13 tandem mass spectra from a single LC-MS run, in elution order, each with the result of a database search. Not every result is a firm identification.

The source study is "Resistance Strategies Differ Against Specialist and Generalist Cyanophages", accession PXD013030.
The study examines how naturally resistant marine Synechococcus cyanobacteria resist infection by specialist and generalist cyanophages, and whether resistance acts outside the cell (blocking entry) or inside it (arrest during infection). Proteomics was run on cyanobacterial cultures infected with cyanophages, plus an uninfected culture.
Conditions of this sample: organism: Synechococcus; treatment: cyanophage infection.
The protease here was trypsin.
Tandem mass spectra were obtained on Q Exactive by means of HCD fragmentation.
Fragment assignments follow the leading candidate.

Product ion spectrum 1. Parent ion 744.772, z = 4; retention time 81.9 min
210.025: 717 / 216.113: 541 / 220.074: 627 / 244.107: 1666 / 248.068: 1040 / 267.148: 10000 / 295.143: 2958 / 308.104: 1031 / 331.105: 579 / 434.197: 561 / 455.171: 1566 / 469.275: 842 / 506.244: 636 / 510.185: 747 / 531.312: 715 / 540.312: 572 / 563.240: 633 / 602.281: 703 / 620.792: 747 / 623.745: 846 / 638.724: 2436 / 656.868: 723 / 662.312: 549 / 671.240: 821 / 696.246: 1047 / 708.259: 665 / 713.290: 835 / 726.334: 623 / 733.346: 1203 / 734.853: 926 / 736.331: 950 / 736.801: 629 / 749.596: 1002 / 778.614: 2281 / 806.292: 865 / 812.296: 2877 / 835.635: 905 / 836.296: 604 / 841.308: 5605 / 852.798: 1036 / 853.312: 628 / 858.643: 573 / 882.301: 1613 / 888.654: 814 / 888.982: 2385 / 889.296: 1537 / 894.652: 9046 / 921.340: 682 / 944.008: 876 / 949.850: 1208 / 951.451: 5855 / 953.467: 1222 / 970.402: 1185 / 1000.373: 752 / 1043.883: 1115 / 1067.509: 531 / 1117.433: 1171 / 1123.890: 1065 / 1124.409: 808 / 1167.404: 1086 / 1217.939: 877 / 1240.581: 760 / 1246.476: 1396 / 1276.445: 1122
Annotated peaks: 696.246 y6; 882.301 y8; 510.185 y9++; 1276.445 y11; 638.724 y11++; 852.798 y15++; 921.340 y16++; 949.850 y17++; 1000.373 y18++; 1043.883 y19++; 1123.890 y20++; 749.596 y20+++; 1167.404 y21++; 778.614 y21+++; 1217.939 y22++; 812.296 y22+++; 841.308 y23+++; 894.652 y24+++; 671.240 y24++++; 295.143 b2; 455.171 b3; 944.008 b25+++; 267.148 a2; 220.074 int C[+57.0215]S-CO; 248.068 int C[+57.0215]S; 308.104 int FC[+57.0215]
Candidate: FFC[+57.0215]STSC[+57.0215]STGHANNEPC[+57.0215]HGEGS[+27.9949]C[+57.0215]GC[+57.0215]K, 85% or none of these, 15%

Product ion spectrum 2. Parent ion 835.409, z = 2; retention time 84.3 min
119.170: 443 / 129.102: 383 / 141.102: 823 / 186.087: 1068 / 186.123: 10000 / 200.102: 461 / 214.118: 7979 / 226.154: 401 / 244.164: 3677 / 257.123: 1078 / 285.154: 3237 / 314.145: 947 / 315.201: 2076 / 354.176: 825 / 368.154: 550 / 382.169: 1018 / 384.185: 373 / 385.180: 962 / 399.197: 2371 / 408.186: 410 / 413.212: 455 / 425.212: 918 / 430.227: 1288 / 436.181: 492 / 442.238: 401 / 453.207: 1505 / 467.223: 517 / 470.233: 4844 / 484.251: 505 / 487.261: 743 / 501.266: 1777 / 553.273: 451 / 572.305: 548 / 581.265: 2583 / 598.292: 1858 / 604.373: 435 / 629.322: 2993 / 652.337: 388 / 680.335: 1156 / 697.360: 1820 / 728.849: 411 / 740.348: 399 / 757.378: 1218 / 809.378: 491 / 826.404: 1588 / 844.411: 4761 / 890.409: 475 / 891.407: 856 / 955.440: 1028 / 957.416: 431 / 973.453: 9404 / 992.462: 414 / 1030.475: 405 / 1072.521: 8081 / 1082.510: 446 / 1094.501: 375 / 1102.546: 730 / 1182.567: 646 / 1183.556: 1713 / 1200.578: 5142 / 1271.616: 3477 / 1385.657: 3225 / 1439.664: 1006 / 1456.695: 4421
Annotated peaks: none
Candidate: unidentified

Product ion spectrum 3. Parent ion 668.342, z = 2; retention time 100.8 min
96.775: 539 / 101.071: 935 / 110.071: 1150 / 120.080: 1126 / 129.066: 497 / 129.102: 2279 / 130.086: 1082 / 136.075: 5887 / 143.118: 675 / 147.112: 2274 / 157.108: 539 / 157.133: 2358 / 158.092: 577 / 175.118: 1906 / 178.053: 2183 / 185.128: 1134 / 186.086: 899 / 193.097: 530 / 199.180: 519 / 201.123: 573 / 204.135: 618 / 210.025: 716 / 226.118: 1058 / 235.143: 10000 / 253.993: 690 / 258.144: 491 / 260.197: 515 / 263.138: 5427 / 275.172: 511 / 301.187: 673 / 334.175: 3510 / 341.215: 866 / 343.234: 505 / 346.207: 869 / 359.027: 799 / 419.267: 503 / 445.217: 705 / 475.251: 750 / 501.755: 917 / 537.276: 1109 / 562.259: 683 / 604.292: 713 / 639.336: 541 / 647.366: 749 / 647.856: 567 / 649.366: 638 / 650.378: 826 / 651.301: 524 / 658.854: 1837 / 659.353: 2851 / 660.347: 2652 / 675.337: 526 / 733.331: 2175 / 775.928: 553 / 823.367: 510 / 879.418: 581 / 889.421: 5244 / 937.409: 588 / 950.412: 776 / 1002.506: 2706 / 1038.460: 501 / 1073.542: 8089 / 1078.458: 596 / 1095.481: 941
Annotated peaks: 147.112 y1; 275.172 y2; 346.207 y3; 475.251 y4; 604.292 y5; 733.331 y6; 889.421 y7; 445.217 y7++; 1002.506 y8; 501.755 y8++; 1073.542 y9; 537.276 y9++; 263.138 b2; 334.175 b3; 129.102 y1-H2O; 130.086 y1-NH3; 258.144 y2-NH3; 235.143 a2; 157.133 int AI-CO; 185.128 int AI; 341.215 int AIK[+27.9949]; 101.071 immonium Q; 136.075 immonium Y
Candidate: YVAIK[+27.9949]EEEAQK, 90%

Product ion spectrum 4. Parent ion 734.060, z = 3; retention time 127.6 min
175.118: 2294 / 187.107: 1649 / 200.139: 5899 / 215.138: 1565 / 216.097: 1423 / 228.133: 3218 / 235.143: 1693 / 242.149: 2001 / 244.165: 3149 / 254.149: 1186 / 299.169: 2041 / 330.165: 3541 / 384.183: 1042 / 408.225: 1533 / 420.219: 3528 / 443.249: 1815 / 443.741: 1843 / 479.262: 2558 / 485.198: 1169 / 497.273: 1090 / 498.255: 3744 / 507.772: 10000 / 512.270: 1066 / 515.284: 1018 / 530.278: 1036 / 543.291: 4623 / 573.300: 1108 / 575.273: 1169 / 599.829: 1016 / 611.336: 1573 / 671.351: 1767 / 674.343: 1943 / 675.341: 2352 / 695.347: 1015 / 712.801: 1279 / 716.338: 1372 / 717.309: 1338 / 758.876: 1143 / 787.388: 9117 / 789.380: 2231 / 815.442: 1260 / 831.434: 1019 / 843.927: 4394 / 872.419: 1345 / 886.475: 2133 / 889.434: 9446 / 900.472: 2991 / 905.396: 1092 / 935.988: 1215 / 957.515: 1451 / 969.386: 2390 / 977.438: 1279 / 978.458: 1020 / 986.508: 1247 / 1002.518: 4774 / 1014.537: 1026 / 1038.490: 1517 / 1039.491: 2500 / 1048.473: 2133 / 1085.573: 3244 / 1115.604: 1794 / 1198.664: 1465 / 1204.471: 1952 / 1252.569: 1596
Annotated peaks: none
Candidate: not identified

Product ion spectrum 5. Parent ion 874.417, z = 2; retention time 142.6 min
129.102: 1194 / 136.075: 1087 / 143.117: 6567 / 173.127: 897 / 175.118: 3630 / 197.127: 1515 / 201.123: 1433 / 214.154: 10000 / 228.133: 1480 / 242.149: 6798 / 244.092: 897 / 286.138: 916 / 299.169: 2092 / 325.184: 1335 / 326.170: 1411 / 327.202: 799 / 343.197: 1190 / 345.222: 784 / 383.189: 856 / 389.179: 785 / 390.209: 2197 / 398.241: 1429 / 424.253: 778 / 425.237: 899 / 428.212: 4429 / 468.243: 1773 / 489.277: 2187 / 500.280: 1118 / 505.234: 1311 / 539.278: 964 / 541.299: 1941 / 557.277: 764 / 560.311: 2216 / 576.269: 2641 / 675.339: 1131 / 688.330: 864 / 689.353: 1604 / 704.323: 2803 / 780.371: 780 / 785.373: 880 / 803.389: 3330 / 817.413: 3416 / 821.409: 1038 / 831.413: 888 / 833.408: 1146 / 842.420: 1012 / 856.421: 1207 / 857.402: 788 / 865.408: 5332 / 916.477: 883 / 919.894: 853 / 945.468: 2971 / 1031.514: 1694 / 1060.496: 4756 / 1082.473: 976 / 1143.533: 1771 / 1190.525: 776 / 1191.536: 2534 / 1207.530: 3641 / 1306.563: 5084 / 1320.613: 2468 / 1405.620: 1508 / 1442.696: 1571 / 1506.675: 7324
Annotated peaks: 175.118 y1; 345.222 y3; 489.277 y5; 560.311 y6; 689.353 y7; 803.389 y8; 945.468 y10; 1060.496 y11; 1207.530 y12; 1320.613 y13; 1506.675 y15; 242.149 b2; 299.169 b3; 428.212 b4; 541.299 b5; 688.330 b6; 856.421 y9-H2O; 857.402 y9-NH3; 1143.533 y12-CH4SO; 143.117 a1; 214.154 a2; 865.408 precursor-H2O++; 244.092 int NE
Candidate: [+57.0215]-LAGELM[+15.9949]DAANEAGSAVR, 70% or none of these, 30%

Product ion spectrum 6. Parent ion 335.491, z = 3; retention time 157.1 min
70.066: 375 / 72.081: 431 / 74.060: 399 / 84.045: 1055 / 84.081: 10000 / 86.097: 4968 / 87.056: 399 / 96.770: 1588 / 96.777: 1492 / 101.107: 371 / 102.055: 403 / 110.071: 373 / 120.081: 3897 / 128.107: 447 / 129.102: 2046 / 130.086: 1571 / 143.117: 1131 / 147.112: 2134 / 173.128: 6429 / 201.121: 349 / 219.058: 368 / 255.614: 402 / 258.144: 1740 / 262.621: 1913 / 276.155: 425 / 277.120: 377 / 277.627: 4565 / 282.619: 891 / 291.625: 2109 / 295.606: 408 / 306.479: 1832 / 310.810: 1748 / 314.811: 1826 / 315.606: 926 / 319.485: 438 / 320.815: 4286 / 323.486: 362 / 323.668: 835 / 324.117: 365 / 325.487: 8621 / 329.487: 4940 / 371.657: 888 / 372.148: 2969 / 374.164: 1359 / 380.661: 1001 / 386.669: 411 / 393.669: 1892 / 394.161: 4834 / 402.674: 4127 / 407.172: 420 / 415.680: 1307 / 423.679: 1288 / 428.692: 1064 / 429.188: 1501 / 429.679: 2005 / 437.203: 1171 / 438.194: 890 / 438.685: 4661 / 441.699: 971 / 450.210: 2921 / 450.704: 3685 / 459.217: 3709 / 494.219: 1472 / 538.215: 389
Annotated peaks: 147.112 y1; 74.060 y1++; 276.155 y2; 295.606 y4++; 402.674 y6++; 459.217 y7++; 306.479 y7+++; 201.121 b2; 129.102 y1-H2O; 130.086 y1-NH3; 258.144 y2-H2O; 393.669 y6-H2O++; 394.161 y6-NH3++; 450.210 y7-H2O++; 450.704 y7-NH3++; 173.128 a2; 329.487 precursor-H2O+++; 84.045 immonium E-H2O; 84.081 immonium K-NH3; 86.097 immonium L/I; 101.107 immonium K; 102.055 immonium E; 120.081 immonium F
Candidate: SLITEFEK, carrying a calcium ion in place of two protons (+37.947 Da) at an undetermined site, 90%

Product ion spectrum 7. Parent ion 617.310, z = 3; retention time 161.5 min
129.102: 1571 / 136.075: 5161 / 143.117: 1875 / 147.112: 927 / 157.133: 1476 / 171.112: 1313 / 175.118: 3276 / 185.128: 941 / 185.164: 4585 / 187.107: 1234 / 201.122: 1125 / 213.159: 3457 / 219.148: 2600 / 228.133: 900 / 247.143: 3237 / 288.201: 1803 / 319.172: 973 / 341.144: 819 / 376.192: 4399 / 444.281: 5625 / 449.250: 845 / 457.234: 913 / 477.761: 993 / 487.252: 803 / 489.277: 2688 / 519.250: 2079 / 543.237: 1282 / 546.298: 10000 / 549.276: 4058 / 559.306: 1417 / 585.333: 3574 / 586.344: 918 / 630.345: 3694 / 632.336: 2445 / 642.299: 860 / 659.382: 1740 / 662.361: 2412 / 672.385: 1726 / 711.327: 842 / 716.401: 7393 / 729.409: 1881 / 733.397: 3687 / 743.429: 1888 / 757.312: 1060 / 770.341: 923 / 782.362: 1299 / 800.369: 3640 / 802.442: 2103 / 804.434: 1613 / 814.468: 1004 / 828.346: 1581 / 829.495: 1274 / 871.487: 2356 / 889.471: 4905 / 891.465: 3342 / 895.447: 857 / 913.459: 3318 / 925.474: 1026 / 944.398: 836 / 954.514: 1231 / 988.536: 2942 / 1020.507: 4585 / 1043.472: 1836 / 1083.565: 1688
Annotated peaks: 147.112 y1; 444.281 y4; 559.306 y5; 630.345 y6; 743.429 y7; 814.468 y8; 871.487 y9; 543.237 b5; 642.299 b6; 129.102 y1-H2O; 711.327 b7-H2O; 187.107 a2; 136.075 immonium Y
Candidate: VN[+0.9840]AEQVSSYGALADPSLK, 90% or VNAEQ[+0.9840]VSSYGALADPSLK, 5%

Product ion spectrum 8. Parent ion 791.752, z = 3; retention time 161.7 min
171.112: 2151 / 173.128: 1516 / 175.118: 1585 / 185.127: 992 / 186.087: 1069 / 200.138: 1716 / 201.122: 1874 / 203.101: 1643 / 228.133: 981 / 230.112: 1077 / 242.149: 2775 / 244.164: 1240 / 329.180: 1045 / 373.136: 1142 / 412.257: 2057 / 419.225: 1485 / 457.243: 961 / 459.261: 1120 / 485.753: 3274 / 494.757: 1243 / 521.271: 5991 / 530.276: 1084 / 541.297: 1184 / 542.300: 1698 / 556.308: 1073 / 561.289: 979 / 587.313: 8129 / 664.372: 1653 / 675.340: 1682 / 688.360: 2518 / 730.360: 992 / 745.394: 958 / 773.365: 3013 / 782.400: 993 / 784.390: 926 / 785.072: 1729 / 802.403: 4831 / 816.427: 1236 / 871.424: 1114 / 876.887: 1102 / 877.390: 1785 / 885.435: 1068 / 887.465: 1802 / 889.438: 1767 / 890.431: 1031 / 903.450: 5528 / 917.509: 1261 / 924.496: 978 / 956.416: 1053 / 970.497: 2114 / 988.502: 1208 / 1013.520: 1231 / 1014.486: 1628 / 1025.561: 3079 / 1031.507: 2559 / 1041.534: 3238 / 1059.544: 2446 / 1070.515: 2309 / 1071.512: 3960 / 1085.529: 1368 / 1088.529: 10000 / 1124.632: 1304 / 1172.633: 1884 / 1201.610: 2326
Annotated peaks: 419.225 y5; 587.313 y7; 688.360 y8; 802.403 y9; 903.450 y10; 1031.507 y11; 1088.529 y12; 1201.610 y13; 171.112 b2; 242.149 b3; 745.394 b7; 816.427 b8; 887.465 b9; 988.502 b10; 494.757 b10++; 1059.544 b11; 530.276 b11++; 1172.633 b12; 200.138 y2-H2O; 201.122 y2-NH3; 784.390 y9-H2O; 885.435 y10-H2O; 1014.486 y11-NH3; 1070.515 y12-H2O; 1071.512 y12-NH3; 970.497 b10-H2O; 485.753 b10-H2O++; 1041.534 b11-H2O; 521.271 b11-H2O++; 185.127 int AI; 186.087 int GQ; 230.112 int QT; 412.257 int LIGQ
Candidate: AVAIM[+15.9949]KS[+27.9949]AATALIGQTNTPASGGAK, 70% or AVAIM[+15.9949]K[+27.9949]SAATALIGQTNTPASGGAK, 20%

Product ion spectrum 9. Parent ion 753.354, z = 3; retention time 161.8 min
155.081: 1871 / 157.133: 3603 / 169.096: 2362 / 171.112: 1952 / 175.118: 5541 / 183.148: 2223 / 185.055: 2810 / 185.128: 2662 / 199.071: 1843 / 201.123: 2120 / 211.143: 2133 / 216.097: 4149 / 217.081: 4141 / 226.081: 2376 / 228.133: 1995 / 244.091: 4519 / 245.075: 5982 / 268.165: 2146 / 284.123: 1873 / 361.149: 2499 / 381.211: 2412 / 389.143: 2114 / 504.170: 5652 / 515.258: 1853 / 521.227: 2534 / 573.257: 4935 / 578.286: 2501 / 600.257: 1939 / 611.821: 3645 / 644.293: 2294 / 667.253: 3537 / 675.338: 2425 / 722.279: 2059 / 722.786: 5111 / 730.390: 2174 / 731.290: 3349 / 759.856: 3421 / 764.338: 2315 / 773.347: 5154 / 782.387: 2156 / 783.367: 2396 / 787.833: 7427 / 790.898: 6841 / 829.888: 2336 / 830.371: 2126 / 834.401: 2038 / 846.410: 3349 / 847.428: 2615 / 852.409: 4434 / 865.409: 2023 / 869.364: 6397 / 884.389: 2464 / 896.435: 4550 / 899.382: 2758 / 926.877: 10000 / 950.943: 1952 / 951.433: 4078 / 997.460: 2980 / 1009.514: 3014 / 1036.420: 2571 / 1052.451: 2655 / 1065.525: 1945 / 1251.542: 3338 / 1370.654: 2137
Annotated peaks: 175.118 y1; 573.257 y5; 884.389 y8; 997.460 y9; 773.347 y14++; 829.888 y15++; 865.409 y16++; 950.943 y18++; 245.075 b2; 600.257 b6; 764.338 y14-H2O++; 834.401 b16-H2O++; 217.081 a2; 284.123 int PEG
Candidate: DELGNAITATGW[+31.9898]LSSHPEGDR, 35% or none of these, 65%

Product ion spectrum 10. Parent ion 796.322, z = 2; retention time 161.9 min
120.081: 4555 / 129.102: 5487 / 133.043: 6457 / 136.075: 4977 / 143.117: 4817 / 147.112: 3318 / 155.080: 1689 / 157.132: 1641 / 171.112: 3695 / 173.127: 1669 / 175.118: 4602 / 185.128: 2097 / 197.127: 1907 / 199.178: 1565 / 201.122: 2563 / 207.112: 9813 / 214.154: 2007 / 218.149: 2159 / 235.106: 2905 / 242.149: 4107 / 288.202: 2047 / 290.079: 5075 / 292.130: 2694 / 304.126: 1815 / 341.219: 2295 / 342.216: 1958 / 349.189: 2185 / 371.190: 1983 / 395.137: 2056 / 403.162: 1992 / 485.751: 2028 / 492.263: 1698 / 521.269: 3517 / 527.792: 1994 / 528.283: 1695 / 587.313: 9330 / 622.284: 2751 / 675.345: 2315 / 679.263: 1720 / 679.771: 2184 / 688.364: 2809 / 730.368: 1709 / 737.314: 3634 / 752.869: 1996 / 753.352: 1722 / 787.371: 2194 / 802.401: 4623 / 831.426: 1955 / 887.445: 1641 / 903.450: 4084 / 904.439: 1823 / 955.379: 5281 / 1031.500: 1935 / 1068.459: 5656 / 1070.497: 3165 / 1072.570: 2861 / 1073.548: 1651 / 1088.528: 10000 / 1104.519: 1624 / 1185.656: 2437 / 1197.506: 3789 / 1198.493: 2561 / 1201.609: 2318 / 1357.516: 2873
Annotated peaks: 147.112 y1; 218.149 y2; 349.189 y3; 622.284 y6; 737.314 y7; 955.379 y8; 1068.459 y9; 1197.506 y10; 679.263 y11++; 235.106 b2; 395.137 b3; 129.102 y1-H2O; 201.122 y2-NH3; 207.112 a2; 403.162 int C[+57.0215]EL; 120.081 immonium F; 133.043 immonium C(cam); 679.771 y11++ iso1
Candidate: SFC[+57.0215]ELW[+31.9898]DSGEMAK, 90%

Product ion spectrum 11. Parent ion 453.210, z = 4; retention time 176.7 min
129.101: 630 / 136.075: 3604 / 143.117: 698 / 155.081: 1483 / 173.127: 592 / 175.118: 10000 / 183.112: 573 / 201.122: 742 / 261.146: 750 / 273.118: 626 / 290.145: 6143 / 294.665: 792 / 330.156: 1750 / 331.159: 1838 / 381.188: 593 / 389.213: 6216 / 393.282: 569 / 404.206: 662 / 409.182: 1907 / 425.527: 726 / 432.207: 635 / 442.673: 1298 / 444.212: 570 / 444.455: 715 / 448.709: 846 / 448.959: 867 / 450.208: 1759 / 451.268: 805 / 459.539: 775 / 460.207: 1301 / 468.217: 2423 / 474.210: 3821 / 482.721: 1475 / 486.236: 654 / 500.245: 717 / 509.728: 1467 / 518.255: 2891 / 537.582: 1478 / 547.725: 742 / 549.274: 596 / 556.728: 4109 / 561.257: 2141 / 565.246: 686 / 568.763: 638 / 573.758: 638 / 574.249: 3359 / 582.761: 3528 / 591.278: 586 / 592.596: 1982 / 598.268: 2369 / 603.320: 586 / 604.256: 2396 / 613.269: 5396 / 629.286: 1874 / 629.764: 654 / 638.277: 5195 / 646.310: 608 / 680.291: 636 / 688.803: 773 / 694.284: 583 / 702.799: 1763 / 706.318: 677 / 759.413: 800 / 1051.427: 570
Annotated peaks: 175.118 y1; 290.145 y2; 389.213 y3; 518.255 y4; 646.310 y5; 442.673 y7++; 556.728 y9++; 613.269 y10++; 706.318 y12++; 273.118 y2-NH3; 500.245 y4-H2O; 629.286 y5-NH3; 547.725 y9-H2O++; 381.188 b4-H2O; 468.217 b5-H2O; 448.709 precursor-H2O++++; 448.959 precursor-NH3++++
Candidate: QAAQSVIVEAEQEVDR with a calcium ion in place of two protons (+37.947 Da) (unlocalised), 90%

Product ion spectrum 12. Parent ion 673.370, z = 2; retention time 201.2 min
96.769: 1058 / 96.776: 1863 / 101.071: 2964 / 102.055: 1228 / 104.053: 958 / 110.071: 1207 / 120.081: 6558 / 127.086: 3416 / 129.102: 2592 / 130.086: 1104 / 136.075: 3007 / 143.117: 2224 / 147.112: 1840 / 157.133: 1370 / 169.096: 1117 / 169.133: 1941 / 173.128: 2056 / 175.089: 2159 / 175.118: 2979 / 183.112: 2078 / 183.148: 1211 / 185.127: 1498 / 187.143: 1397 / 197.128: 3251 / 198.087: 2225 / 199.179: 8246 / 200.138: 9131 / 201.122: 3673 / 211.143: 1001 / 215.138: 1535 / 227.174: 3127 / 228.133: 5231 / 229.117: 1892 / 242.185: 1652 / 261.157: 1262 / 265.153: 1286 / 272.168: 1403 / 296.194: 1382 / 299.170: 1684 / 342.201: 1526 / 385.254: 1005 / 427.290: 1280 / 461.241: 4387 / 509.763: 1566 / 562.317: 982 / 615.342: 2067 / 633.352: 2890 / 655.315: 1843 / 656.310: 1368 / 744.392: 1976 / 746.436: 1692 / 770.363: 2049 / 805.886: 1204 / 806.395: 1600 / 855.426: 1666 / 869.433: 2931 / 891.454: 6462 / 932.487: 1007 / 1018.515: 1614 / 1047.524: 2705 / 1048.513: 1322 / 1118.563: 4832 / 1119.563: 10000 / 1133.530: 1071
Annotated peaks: 175.118 y1; 272.168 y2; 385.254 y3; 615.342 y5; 744.392 y6; 891.454 y7; 1119.563 y9; 227.174 b2; 342.201 b3; 299.170 y5-H2O++; 199.179 a2; 102.055 immonium E; 120.081 immonium F
Candidate: LLN[+0.9840]LFETELPR, 99%

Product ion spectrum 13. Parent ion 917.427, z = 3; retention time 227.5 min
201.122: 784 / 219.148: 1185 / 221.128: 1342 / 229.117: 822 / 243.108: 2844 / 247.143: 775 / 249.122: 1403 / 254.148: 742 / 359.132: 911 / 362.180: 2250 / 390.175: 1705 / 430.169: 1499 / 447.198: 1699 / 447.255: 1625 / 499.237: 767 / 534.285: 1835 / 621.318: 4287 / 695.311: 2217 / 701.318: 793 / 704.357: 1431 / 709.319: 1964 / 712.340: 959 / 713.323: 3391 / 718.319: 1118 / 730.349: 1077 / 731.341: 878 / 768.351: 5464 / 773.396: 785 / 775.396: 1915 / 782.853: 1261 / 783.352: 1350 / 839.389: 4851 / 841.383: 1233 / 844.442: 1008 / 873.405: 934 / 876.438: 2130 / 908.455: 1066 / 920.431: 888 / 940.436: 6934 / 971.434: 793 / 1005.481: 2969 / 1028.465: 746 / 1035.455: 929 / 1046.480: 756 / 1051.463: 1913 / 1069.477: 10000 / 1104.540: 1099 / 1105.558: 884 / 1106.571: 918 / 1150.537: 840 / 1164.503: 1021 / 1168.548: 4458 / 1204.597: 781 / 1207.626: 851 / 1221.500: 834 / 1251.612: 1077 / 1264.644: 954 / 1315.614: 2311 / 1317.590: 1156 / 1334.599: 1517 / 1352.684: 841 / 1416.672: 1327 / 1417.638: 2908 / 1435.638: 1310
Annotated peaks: 447.255 y5; 534.285 y6; 621.318 y7; 768.351 y8; 839.389 y9; 940.436 y10; 1069.477 y11; 1168.548 y12; 1315.614 y13; 1416.672 y14; 243.108 b3; 390.175 b4; 447.198 b5; 730.349 b8; 920.431 b9; 1035.455 b10; 1164.503 b11; 1221.500 b12; 1334.599 b13; 1435.638 b14; 704.357 y8-CH4SO; 775.396 y9-CH4SO; 876.438 y10-CH4SO; 1005.481 y11-CH4SO; 1051.463 y11-H2O; 1150.537 y12-H2O; 1251.612 y13-CH4SO; 430.169 b5-NH3; 712.340 b8-H2O; 713.323 b8-NH3; 1417.638 b14-H2O; 362.180 a4; 201.122 int VE-CO; 219.148 int FV-CO; 221.128 int TF-CO; 229.117 int VE; 247.143 int FV; 249.122 int TF
Candidate: AGNFGPSVW[+3.9949]DEGLTFVETAM[+15.9949]SSGGSVK, 90%